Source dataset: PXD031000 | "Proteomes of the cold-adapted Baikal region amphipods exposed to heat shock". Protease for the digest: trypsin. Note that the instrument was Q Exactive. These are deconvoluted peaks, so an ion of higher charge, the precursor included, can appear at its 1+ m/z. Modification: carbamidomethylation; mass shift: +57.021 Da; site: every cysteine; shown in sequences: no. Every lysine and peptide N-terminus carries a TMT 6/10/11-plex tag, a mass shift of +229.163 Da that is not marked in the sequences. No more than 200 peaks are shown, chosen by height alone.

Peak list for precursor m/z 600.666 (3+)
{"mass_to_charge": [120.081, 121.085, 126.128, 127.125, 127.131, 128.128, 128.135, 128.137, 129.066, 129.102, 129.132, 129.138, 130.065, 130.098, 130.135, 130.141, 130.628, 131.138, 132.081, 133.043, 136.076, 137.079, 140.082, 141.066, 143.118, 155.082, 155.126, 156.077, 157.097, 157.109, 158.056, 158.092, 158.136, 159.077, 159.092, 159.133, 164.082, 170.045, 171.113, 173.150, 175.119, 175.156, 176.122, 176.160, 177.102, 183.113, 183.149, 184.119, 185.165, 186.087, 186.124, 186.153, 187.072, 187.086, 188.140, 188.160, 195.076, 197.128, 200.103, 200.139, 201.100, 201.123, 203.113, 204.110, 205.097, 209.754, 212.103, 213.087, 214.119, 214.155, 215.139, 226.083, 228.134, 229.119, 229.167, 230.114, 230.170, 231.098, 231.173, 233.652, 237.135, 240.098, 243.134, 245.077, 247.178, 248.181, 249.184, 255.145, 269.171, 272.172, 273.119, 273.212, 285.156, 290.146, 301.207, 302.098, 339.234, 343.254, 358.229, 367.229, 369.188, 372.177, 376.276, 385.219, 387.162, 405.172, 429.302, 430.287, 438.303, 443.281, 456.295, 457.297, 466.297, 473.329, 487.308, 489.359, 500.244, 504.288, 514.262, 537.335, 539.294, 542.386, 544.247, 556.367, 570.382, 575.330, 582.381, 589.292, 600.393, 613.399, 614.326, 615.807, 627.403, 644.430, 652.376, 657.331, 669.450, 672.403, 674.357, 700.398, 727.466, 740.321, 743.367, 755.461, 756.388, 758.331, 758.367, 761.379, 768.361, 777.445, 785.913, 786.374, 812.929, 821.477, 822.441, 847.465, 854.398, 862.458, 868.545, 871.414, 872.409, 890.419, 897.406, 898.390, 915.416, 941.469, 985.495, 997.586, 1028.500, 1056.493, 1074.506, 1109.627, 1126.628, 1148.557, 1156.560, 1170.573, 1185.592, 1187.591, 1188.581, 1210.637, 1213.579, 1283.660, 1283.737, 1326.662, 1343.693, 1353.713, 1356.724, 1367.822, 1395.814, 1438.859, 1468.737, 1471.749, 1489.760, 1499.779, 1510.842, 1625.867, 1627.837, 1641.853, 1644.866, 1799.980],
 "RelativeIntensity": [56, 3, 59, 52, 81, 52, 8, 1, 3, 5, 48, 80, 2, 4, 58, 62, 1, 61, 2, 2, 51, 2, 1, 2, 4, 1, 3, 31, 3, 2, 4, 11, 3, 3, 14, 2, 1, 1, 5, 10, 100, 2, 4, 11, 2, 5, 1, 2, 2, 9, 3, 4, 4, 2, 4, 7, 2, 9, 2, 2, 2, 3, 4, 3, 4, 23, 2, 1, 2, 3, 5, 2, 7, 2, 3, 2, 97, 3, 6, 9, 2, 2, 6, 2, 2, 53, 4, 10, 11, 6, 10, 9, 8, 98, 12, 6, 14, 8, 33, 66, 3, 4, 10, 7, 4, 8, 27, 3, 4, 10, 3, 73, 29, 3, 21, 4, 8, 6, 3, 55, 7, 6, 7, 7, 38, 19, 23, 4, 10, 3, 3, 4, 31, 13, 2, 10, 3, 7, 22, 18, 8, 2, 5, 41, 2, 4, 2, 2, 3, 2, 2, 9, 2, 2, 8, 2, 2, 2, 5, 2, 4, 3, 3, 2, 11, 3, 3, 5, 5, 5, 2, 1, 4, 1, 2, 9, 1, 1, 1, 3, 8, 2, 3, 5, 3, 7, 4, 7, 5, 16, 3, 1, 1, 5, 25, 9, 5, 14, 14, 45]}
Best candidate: AGVLGQLEEIRDDR
Confidence in the match: 99%
Modified residues: only the fixed ones
Intensity explained: 59%
Bond coverage: 12 of 13
Residues the ladder does not order: I10-R11
Interpreted peaks: 126.128 (reporter ion), 127.125 (reporter ion), 127.131 (reporter ion), 128.128 (reporter ion), 128.135 (reporter ion), 128.137 (reporter ion), 129.132 (reporter ion), 129.138 (reporter ion), 130.135 (reporter ion), 130.141 (reporter ion), 131.138 (reporter ion), 157.109 (y1-H2O), 158.092 (y1-NH3), 175.119 (y1), 176.122 (y1 M+1), 230.170 (whole tag), 231.173 (whole tag M+1), 273.119 (y2-NH3), 273.212 (a1), 290.146 (y2), 301.207 (b1), 358.229 (b2), 372.177 (int LEE), 385.219 (int IRD), 387.162 (y3-H2O), 405.172 (y3), 429.302 (a3), 457.297 (b3), 500.244 (int IRDD), 514.262 (y8-H2O++), 542.386 (a4), 544.247 (y4-NH3), 570.382 (b4), 615.807 (y10++), 627.403 (b5), 657.331 (y5-NH3), 674.357 (y5), 727.466 (a6), 755.461 (b6), 786.374 (y6-NH3), 868.545 (b7), 915.416 (y7-NH3), 997.586 (b8), 1028.500 (y8-NH3), 1126.628 (b9), 1156.560 (y9-NH3), 1213.579 (y10-NH3), 1326.662 (y11-NH3), 1343.693 (y11), 1367.822 (a11), 1395.814 (b11), 1499.779 (y13), 1510.842 (b12), 1625.867 (b13), 1799.980 (prec)